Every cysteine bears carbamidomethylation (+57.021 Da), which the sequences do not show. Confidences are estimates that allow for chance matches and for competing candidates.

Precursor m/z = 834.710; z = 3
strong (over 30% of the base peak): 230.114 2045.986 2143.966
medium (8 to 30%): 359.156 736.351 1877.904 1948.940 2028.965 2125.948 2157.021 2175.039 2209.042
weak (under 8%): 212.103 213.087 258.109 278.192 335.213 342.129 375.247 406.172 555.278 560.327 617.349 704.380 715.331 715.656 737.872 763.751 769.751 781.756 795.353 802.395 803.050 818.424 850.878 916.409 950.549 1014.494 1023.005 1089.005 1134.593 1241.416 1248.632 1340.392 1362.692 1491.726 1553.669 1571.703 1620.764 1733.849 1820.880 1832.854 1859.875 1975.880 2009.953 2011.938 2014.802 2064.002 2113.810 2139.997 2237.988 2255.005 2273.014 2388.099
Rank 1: TQEPAGSLEENNS(ph)DK(+4)NSGPQGPR(+6)
Certainty: confident
PTMs: phosphorylation on S13, a SILAC label on K15 and a heavy SILAC label on R23; Cleavages seen: 12 of 22; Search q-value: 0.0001; Order not fixed by the main ion series: T1-Q2, P4-A5, G6-S7, L8-E9, E10-D14, P19-Q20, P22-R23
What each peak is: 212.103 (b2-H2O), 213.087 (b2-NH3), 230.114 (b2), 258.109 (internal QE), 278.192 (y2), 335.213 (y3), 342.129 (b3-NH3), 359.156 (b3), 555.278 (internal PAGSLE), 560.327 (y5), 617.349 (y6), 704.380 (y7), 715.331 (y20^3), 795.353 (y14^2), 818.424 (y8), 916.409 (y16^2), 950.549 (y9), 1134.593 (y11-H3PO4), 1248.632 (y12-H3PO4), 1491.726 (y14-H3PO4), 1620.764 (y15-H3PO4), 1733.849 (y16-H3PO4), 1820.880 (y17-H3PO4), 1877.904 (y18-H3PO4), 1948.940 (y19-H3PO4), 1975.880 (y18), 2045.986 (y20-H3PO4), 2125.948 (y20-H2O), 2143.966 (y20), 2175.039 (y21-H3PO4), 2255.005 (y21-H2O), 2273.014 (y21)

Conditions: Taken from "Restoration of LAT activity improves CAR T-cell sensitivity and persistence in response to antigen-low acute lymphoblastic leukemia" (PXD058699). Organism of origin: Homo sapiens. Protein cleavage by trypsin. The instrument used was Q Exactive HF-X. Multiply charged fragments may be listed at their singly charged m/z, since the data were charge-deconvoluted.